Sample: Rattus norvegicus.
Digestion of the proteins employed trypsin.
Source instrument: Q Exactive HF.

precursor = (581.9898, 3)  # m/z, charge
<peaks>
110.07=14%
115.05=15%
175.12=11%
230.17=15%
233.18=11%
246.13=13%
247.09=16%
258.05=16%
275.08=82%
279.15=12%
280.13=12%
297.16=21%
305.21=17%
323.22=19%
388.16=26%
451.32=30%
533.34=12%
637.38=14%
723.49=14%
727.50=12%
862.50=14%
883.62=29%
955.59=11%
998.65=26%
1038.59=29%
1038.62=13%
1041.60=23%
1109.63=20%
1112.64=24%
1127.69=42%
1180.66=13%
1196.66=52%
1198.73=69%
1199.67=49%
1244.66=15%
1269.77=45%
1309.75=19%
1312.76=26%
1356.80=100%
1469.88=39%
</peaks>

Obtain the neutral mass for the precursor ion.
The m/z less the proton mass (1.00728), all multiplied by 3, is 1742.948 Da.

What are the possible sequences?
1. NC[Carbamidomethyl]LSAAEDK[TMTpro]K[TMTpro]: confident, 99%

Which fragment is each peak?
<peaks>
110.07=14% ?
115.05=15% ?
175.12=11% ?
230.17=15% ?
233.18=11% ?
246.13=13% ?
247.09=16% a2
258.05=16% b2-NH3
275.08=82% b2
279.15=12% ?
280.13=12% ?
297.16=21% ?
305.21=17% intact tag
323.22=19% ?
388.16=26% b3
451.32=30% y1
533.34=12% ?
637.38=14% ?
723.49=14% ?
727.50=12% ?
862.50=14% ?
883.62=29% y2
955.59=11% ?
998.65=26% y3
1038.59=29% ?
1038.62=13% ?
1041.60=23% ?
1109.63=20% ?
1112.64=24% ?
1127.69=42% y4
1180.66=13% ?
1196.66=52% ?
1198.73=69% y5
1199.67=49% ?
1244.66=15% ?
1269.77=45% y6
1309.75=19% ?
1312.76=26% ?
1356.80=100% y7
1469.88=39% y8
</peaks>

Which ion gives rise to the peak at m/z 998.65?
The signal at m/z 998.65 is annotated y3: the last 3 residues (DKK), charge 1+.

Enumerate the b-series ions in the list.
b2 and b3.

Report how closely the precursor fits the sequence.
The expected m/z is 581.9900, making the error -0.4 ppm.

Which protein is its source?
Core histone macro-H2A (Macroh2a2, B1WC28), residues 296 to 305 (shared; other genes: 1).